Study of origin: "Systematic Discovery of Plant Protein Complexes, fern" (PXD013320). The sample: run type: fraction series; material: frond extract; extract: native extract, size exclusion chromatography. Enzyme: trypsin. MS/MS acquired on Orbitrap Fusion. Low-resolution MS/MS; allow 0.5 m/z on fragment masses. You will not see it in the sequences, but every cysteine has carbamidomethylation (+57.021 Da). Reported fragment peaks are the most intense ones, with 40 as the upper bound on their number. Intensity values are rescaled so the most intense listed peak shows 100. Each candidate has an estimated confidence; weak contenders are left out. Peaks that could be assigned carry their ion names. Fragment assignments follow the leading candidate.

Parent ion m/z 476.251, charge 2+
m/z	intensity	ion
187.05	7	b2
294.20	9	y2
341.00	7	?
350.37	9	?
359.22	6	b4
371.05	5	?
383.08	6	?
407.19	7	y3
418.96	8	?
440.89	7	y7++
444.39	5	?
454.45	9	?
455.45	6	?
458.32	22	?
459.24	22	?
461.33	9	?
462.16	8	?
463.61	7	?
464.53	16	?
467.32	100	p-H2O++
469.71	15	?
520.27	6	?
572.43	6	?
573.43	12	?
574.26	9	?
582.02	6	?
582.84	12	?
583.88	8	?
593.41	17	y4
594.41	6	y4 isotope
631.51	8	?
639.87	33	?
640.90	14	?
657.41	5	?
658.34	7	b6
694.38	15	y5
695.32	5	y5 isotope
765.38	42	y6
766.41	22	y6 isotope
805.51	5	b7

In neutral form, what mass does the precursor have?
By the relation M = (m/z − 1.00728) × 2, M is 950.487 Da.

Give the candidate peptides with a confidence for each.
{"ADATWIFK": "99%"}

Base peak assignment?
m/z: 467.32 | Ion: p-H2O++ | Description: the whole peptide after loss of water

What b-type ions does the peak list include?
b2, b4, b6 and b7.

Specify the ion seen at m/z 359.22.
Ion: b4. m/z: 359.22. Corresponds to the first 4 residues (ADAT), charge 1+.